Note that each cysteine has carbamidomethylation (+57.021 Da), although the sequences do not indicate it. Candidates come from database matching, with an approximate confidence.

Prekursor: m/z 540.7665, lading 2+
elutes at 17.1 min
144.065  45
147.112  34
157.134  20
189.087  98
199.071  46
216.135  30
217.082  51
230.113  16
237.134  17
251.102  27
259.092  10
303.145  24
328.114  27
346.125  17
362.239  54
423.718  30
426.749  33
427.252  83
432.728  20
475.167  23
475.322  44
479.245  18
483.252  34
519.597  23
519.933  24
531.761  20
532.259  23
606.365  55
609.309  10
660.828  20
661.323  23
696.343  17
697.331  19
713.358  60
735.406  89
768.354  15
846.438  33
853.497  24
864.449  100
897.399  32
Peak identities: 147.112 (y1 +K); 362.239 (y3 +SK); 475.322 (y4 +L); 606.365 (y5 +M); 735.406 (y6 +E); 864.449 (y7 +E); 432.728 (y7^2); 483.252 (y8^2 +T); 217.082 (b2 +DT); 346.125 (b3 +E); 475.167 (b4 +E); 846.438 (y7-H2O); 199.071 (b2-H2O); 328.114 (b3-H2O); 189.087 (a2); 531.761 (p-H2O^2); 216.135 (int(SK)); 259.092 (int(EE)); 532.259 (p-H2O^2 iso1)
Putative IDs:
1) DTEEMLSKK, 99%
Modified residues: none
Calculated mass: 1079.5169 Da
Mass error: +1.5 ppm
Cleavages seen: 7 of 8
Protein match: Charged multivesicular body protein 4b (CHMP4B, Q9H444)
Location: 31-39
Organism: Homo sapiens
Precursor neutral mass: 1079.518 Da
Order taken from the database: S7-K8

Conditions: The sample was obtained from Homo sapiens. Sample conditions: strain: HEK293T; material: virus-like particles; genotype: GAG-unrelated bait (control). Cleaved with trypsin. The method of fragmentation was HCD.